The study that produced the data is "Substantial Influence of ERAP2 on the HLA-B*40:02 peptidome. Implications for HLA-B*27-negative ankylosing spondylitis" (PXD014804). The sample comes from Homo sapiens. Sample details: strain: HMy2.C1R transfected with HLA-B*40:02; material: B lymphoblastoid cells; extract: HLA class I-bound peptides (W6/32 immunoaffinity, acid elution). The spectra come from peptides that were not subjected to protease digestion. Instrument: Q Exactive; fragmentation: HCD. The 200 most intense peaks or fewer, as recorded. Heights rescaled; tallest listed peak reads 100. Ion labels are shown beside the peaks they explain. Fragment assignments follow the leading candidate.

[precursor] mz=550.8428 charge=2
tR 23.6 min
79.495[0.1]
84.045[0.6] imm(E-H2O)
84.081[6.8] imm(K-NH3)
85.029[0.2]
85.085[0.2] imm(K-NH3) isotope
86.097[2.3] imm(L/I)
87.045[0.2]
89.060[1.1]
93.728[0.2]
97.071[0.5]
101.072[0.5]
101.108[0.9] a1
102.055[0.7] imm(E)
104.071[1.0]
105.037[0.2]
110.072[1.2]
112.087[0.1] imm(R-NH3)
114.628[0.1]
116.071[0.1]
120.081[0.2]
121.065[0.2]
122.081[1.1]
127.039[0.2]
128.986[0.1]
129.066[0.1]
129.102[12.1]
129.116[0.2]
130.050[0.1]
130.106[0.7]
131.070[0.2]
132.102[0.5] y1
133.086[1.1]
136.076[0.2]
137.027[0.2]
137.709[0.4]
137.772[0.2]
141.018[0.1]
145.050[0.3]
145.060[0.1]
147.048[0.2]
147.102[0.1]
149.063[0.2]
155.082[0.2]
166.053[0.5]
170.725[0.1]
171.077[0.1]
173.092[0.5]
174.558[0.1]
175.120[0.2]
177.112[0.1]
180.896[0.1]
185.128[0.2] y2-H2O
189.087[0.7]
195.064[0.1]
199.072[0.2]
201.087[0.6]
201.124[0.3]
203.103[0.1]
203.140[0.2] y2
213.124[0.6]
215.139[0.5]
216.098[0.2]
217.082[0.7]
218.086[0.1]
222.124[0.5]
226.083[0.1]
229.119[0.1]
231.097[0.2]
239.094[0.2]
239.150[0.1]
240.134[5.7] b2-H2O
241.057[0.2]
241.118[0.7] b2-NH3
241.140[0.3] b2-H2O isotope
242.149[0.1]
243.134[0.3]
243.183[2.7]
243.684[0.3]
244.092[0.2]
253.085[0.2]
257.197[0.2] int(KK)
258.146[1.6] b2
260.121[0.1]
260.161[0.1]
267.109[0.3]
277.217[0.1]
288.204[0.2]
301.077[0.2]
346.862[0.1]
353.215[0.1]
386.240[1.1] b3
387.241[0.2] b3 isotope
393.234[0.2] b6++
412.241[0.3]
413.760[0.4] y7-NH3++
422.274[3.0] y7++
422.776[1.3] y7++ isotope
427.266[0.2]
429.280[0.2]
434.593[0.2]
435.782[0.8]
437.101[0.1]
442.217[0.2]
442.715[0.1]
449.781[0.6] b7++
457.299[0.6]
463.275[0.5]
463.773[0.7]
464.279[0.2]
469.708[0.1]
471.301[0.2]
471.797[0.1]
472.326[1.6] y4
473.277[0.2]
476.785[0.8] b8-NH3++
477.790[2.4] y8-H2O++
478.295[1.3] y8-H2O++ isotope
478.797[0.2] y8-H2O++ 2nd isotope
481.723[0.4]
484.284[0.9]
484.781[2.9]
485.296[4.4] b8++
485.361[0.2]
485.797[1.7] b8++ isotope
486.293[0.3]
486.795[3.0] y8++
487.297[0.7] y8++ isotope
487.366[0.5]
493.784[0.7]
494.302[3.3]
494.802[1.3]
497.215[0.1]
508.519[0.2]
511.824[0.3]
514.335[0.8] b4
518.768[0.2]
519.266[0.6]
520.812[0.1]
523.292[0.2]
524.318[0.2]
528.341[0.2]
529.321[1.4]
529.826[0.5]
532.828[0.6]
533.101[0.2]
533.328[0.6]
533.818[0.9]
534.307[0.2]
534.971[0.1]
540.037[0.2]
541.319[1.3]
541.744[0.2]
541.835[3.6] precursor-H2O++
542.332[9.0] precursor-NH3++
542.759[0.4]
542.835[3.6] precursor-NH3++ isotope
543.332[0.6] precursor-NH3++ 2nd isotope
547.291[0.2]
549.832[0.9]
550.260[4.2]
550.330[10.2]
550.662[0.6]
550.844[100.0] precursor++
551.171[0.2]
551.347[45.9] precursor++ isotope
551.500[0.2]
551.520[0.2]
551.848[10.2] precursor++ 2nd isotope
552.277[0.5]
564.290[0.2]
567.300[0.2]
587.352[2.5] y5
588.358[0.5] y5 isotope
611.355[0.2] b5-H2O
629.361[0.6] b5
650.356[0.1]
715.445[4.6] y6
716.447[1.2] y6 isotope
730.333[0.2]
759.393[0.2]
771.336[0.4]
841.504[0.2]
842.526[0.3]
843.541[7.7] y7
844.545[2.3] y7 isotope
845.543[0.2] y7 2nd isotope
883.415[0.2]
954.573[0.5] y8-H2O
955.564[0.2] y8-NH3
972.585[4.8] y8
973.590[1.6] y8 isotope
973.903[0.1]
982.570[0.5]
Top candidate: KEKKDRLAL, 99%
Mods: none | Chemical formula: C48H89N15O14 | Monoisotopic mass: 1099.6713 Da | Precursor error: -0.3 ppm | Matched intensity: 75% | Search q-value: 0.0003 | From protein: Mitochondrial import inner membrane translocase subunit Tim29 (TIMM29, Q9BSF4) | Neutral mass: 1099.671 Da | Residues whose order the peaks leave open: none